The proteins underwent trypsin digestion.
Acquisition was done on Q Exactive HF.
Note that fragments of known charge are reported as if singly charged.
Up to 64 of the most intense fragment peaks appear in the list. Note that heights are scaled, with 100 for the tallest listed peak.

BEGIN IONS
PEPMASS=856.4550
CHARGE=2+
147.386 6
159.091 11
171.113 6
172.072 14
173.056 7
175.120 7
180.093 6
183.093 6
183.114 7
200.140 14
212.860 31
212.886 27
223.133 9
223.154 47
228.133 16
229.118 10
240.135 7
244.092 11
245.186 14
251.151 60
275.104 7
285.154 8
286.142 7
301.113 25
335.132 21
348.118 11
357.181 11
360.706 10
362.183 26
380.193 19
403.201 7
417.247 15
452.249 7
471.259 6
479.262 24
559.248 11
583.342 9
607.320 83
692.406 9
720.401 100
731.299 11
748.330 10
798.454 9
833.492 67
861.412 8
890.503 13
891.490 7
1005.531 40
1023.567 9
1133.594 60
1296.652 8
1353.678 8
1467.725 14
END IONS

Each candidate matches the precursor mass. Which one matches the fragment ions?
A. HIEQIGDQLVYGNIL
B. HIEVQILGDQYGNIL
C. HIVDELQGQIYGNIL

Answer: B

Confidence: high
Assigned peaks:
- 171.113: LG internal
- 172.072: GN internal
- 173.056: GD internal
- 200.140: VQ-CO internal
- 223.154: a2
- 228.133: VQ internal
- 229.118: EV internal
- 244.092: DQ internal
- 245.186: y2
- 251.151: b2
- 285.154: GNI internal
- 286.142: LGD internal
- 301.113: GDQ internal
- 335.132: YGN internal
- 362.183: b3-H2O
- 380.193: b3
- 417.247: b7(2+)
- 479.262: b4
- 607.320: b5
- 692.406: a6
- 720.401: b6
- 833.492: b7
- 861.412: y8-H2O
- 890.503: b8
- 1005.531: b9
- 1133.594: b10
- 1296.652: b11
- 1353.678: b12
- 1467.725: b13